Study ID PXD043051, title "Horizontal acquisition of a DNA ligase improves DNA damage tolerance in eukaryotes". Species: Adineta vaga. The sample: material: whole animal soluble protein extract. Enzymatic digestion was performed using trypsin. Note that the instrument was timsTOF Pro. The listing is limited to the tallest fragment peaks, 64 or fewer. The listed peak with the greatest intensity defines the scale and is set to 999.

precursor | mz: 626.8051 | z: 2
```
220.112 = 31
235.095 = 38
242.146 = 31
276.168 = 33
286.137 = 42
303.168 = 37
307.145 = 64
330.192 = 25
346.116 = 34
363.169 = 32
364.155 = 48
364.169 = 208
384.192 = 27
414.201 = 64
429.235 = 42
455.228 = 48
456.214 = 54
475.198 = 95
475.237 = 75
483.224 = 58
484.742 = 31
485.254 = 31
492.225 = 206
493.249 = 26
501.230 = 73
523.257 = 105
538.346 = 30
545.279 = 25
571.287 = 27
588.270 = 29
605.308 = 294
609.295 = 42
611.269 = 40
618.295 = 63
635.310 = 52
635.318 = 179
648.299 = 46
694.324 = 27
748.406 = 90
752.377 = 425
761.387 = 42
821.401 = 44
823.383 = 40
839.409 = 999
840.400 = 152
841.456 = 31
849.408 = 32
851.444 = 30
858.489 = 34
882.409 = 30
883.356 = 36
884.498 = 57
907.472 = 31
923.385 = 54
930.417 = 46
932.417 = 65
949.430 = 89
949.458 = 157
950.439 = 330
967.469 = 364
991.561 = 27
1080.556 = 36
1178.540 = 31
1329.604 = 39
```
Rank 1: GDIQSFLQGC[+57.0215]K (99%)
Calculated mass: 1251.5918 Da; Precursor mass error: +3.1 ppm; Explained intensity: 66%; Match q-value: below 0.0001; Source protein: RRM domain-containing protein (EDS130_LOCUS7777, A0A813WXU4); Residues: 28-38; Precursor neutral mass: 1251.596 Da; Residues the ladder does not order: G1-D2, C10-K11
Peak assignments:
m/z 286.137: b3
m/z 307.145: y2
m/z 346.116: internal-QGC[+57.0215]
m/z 363.169: internal-QSF
m/z 364.169: y3
m/z 414.201: b4
m/z 475.198: y4-NH3
m/z 475.237: y8-H2O(2+)
m/z 483.224: b5-H2O
m/z 492.225: y4
m/z 501.230: b5
m/z 605.308: y5
m/z 618.295: parent-NH3(2+)
m/z 648.299: b6
m/z 752.377: y6
m/z 761.387: b7
m/z 821.401: y7-H2O
m/z 839.409: y7
m/z 949.458: y8-H2O
m/z 950.439: y8-NH3
m/z 967.469: y8
m/z 1080.556: y9
m/z 1178.540: y10-NH3